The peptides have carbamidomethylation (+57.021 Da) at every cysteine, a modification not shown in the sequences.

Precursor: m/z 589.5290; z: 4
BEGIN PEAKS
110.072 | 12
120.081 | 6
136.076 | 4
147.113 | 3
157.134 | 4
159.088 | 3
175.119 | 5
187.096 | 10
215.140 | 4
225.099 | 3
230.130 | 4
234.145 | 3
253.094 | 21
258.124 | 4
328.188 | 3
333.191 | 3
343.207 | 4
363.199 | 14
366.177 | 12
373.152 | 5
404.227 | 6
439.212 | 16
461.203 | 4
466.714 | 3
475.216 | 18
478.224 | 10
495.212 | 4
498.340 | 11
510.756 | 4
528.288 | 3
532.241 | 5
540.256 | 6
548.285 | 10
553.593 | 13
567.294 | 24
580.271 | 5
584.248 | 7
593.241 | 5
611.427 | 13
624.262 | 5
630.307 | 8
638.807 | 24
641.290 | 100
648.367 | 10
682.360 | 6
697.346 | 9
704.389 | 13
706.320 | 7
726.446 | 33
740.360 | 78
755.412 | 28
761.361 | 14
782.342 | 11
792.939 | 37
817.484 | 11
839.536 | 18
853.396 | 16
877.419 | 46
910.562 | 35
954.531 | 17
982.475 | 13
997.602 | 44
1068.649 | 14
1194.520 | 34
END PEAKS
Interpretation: DHLVTMHDVLDAMHVYDSTR, 0.99
Modified residues: none
Formula: C100H155N29O33S2
Calculated mass: 2354.0784 Da
Precursor mass error: +3.6 ppm
Bonds covered: 13 of 19
From protein: Centromere/microtubule binding protein,putative (BN1205_031650, B9PZG9)
Observed mass: 2354.087 Da
Identified fragments: 110.072 = imm. H, 136.076 = imm. Y, 175.119 = y1, 225.099 = a2, 253.094 = b2, 328.188 = int(DVL), 363.199 = y3, 366.177 = b3, 439.212 = y7 2+, 461.203 = y4-NH3, 475.216 = b8 2+, 478.224 = y4, 540.256 = y9 2+, 548.285 = b5-H2O, 553.593 = y14 3+, 624.262 = y5-NH3, 638.807 = b11 2+, 641.290 = y5, 697.346 = b6, 740.360 = y6, 761.361 = y13 2+, 877.419 = y7, 1194.520 = y10

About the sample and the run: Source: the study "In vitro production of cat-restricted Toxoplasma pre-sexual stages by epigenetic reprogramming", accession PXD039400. Species in the dataset: Homo sapiens and Toxoplasma gondii RH. Conditions of this sample: strain: RH AP2XII-1 mAID / AP2XI-2 mAID; material: infected human foreskin fibroblast cells; genotype: AP2XII-1 and AP2XI-2 conditional double knockdown (auxin-inducible degron); treatment: indole-3-acetic acid (AP2 depletion); time: 48 h; medium: DMEM with 10% fetal bovine serum. Proteolysis was carried out with trypsin. The peptides were measured on Q Exactive HF.